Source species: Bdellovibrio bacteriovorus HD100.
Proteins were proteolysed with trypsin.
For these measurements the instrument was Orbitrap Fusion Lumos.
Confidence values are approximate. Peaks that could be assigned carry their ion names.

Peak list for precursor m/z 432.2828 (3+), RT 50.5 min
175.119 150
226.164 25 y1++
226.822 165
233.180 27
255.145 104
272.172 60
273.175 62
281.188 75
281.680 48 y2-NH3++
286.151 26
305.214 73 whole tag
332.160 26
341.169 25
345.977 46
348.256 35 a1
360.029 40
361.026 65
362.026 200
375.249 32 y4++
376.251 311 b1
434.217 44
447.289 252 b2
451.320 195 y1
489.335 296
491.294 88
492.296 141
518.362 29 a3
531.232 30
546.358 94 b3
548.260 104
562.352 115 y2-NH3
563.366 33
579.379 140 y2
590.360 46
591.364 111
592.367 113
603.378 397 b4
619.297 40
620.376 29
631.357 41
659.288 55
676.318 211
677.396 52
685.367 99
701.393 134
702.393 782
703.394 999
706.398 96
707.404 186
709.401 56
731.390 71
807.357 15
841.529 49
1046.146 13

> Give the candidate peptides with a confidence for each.
[TMTpro]-AAVGIQK[TMTpro]
Certainty: 98%

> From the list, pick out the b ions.
b1, b2, b3 and b4.

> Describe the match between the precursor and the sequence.
Expected m/z 432.2828; deviation 0.0 ppm.

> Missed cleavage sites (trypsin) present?
There are none.

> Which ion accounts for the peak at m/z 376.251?
m/z 376.251: b1, the first residue (A), charge 1+.